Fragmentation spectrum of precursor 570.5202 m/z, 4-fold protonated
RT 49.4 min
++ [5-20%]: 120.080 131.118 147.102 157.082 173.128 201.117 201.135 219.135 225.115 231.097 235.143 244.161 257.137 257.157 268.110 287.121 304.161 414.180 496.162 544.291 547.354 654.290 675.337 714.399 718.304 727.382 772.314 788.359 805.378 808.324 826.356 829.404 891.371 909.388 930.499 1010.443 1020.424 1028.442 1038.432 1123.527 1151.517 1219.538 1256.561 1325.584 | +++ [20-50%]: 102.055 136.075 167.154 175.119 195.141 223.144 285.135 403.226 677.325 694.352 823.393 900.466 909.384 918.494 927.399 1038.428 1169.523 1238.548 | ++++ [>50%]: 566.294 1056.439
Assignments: 102.055 is immonium E, 120.080 is immonium F, 136.075 is immonium Y, 175.119 is y1, 231.097 is int ET, 257.137 is a2, 285.135 is b2, 304.161 is y2, 403.226 is y3, 566.294 is y4, 677.325 is y5-NH3, 694.352 is y5, 805.378 is y6-H2O, 823.393 is y6, 826.356 is b7, 909.384 is b8-H2O, 927.399 is b8, 1028.442 is a9, 1038.428 is b9-H2O, 1056.439 is b9, 1151.517 is b10-H2O, 1169.523 is b10, 1238.548 is b11-H2O, 1256.561 is b11, 1325.584 is b12-H2O
Rank 1: FHTSHSETELSSLEQYVER
Assignment confidence: high
Runners-up: n/a
Calculated monoisotopic mass: 2278.0502 Da
Bond coverage: 12 of 18
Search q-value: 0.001
Observed mass: 2278.052 Da

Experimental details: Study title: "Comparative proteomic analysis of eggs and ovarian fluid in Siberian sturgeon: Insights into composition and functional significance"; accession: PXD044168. Sampled organism(s): Acipenser baerii. The protease used was trypsin. Tandem mass spectra were obtained on Orbitrap Exploris 480.